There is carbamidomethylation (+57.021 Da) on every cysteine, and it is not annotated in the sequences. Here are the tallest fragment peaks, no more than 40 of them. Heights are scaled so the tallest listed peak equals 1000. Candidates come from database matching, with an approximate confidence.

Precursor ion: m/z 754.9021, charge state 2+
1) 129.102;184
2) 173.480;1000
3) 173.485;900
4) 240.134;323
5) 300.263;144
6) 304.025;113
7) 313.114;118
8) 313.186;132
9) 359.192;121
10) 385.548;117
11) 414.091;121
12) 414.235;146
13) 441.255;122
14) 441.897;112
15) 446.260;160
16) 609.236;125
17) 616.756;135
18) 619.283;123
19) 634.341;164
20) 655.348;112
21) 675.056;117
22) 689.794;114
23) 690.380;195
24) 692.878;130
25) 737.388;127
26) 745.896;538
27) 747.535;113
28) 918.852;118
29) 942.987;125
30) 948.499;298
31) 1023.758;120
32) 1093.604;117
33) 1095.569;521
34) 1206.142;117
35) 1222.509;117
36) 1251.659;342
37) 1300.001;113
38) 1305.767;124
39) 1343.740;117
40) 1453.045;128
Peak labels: p-H2O^2+ = 745.896; y10 = 1095.569; y12 = 1251.659; b2-H2O = 240.134; y9 = 948.499; y13^2+ = 690.380; y1-H2O = 129.102; y6 = 634.341; y4 = 446.260; b4 = 414.235
Top candidate: EKGVFTNVTSPTTK
Posterior probability: 90%
Elemental formula: C66H109N17O23; Calculated mass: 1507.7882 Da; Error: +0.9 ppm; Bond coverage: 6 of 13; Stretches of unproven order: G3-V4, T6-V8, T9-S10, P11-K14

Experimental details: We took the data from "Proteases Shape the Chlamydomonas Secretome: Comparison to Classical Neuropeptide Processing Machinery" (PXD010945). The biological source of the sample is Chlamydomonas reinhardtii. Sample conditions: material: soluble secretome of mating gametes; extract: SDS-PAGE gel slice, tryptic digest. Cleavage enzyme: trypsin. The fragmentation method was HCD, and the measurements were made on Orbitrap Fusion.